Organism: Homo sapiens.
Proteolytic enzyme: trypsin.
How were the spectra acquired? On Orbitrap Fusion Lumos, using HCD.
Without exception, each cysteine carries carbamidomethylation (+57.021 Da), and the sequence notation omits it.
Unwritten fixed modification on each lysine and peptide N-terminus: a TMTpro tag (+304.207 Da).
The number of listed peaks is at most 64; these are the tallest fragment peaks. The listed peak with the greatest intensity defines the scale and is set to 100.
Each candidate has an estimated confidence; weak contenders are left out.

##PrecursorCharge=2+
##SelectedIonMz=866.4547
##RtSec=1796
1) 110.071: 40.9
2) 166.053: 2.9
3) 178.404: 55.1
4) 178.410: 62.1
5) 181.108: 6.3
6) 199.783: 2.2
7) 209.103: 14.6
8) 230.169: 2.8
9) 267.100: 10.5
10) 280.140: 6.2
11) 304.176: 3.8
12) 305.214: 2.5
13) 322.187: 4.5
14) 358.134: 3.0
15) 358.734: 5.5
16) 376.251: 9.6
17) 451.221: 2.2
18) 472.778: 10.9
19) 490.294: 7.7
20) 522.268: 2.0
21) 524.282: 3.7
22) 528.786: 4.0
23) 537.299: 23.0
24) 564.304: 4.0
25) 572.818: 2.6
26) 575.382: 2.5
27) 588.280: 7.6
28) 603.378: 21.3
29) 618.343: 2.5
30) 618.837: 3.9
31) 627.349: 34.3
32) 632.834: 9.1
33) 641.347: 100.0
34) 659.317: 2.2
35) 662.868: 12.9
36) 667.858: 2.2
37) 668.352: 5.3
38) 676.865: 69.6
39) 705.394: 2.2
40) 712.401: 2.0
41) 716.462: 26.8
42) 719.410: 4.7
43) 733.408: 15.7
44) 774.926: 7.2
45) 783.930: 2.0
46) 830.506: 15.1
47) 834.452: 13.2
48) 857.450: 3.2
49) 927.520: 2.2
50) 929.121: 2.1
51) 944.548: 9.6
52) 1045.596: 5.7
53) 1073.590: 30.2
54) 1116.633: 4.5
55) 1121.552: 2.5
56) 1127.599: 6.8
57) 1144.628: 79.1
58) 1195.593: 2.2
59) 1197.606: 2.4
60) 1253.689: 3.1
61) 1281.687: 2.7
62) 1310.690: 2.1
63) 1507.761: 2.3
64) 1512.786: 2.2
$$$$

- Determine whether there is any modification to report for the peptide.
  Yes, this peptide has oxidation on M13.

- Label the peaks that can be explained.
  166.05 [y1 +M[+15.9949]], 267.10 [y2 +T], 451.22 [y4 +AI], 588.28 [y5 +H], 659.32 [y6 +A], 376.25 [b1 +A], 490.29 [b2 +N], 603.38 [b3 +L], 716.46 [b4 +L], 830.51 [b5 +N], 944.55 [b6 +N], 1073.59 [b7 +E], 1144.63 [b8 +A], 1281.69 [b9 +H], 641.35 [b9^2], 676.87 [b10^2 +A], 733.41 [b11^2 +I], 783.93 [b12^2 +T], 524.28 [y5-64], 927.52 [b6-17], 1127.60 [b8-17], 632.83 [b9-17^2], 667.86 [b10-18^2], 668.35 [b10-17^2], 774.93 [b12-18^2], 575.38 [a3], 1045.60 [a7], 1116.63 [a8], 1253.69 [a9], 834.45 [parent-64^2], 857.45 [parent-18^2], 181.11 [int(AH-28)], 209.10 [int(AH)], 280.14 [int(AHA)], 322.19 [int(HAI)], 358.13 [int(NNE)], 110.07 [immonium H], 305.21 [cleaved tag]

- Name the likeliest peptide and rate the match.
  ANLLNNEAHAITM[+15.9949]
Certainty: 99%

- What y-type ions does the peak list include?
  y1, y2, y4, y5 and y6.